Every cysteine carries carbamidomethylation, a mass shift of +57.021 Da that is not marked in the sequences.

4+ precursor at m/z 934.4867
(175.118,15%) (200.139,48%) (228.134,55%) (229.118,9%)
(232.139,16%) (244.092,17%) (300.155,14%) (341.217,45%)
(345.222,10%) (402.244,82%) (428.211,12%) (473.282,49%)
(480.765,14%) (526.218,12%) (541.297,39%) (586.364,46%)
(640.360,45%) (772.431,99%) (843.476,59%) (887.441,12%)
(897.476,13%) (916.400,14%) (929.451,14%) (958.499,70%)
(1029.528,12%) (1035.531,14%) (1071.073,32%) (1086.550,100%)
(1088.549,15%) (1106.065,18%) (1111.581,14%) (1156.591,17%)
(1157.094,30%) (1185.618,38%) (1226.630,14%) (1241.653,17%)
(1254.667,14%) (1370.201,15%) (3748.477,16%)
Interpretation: NLIEAVQQTGGAAGLTAAVDRPDSTLVGADAGELAGLGR
Chance of being right: 0.99
Intensity explained: 77%
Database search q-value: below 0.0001
Protein: 4-hydroxy-tetrahydrodipicolinate reductase (dapB, P38103)
Position in protein: 16-54
Measured neutral mass: 3733.918 Da
Order taken from the database: N1-L2, E4-A5, Q7-G11, G14-L15, A17-L26, D30-A31, G32-E33
Fragment matches:
(175.118,15%)(y(1)) (200.139,48%)(a(2)) (228.134,55%)(b(2)) (229.118,9%)(unknown)
(232.139,16%)(y(2)) (244.092,17%)(internal GAD) (300.155,14%)(internal EAV) (341.217,45%)(b(3))
(345.222,10%)(y(3)) (402.244,82%)(y(4)) (428.211,12%)(internal EAVQ) (473.282,49%)(y(5))
(480.765,14%)(unknown) (526.218,12%)(unknown) (541.297,39%)(b(5)) (586.364,46%)(y(6))
(640.360,45%)(b(6)) (772.431,99%)(y(8)) (843.476,59%)(unknown) (887.441,12%)(unknown)
(897.476,13%)(unknown) (916.400,14%)(unknown) (929.451,14%)(unknown) (958.499,70%)(y(10))
(1029.528,12%)(y(11)) (1035.531,14%)(unknown) (1071.073,32%)(unknown) (1086.550,100%)(y(12))
(1088.549,15%)(unknown) (1106.065,18%)(y(23) 2+) (1111.581,14%)(b(11)) (1156.591,17%)(y(24) 2+)
(1157.094,30%)(y(24) 2+ iso1) (1185.618,38%)(y(13)) (1226.630,14%)(unknown) (1241.653,17%)(y(26) 2+)
(1254.667,14%)(unknown) (1370.201,15%)(unknown) (3748.477,16%)(unknown)

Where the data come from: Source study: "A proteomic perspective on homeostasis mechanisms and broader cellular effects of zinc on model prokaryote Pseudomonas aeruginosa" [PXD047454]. Organism of origin: Pseudomonas aeruginosa PAO1. Cell pellets lysed in HEPES/SDS, benzonase, DTT/iodoacetamide, magnetic bead (SP3-like) clean-up, trypsin digestion; C18 nanoLC 240-min gradient on Q Exactive, DDA top10 and DIA 24 m/z windows. The sample: material: cells; medium: M9 minimal medium; time: 16 h (mid-log phase). Peptides were produced with trypsin as the protease. The mass spectrometer was Q Exactive.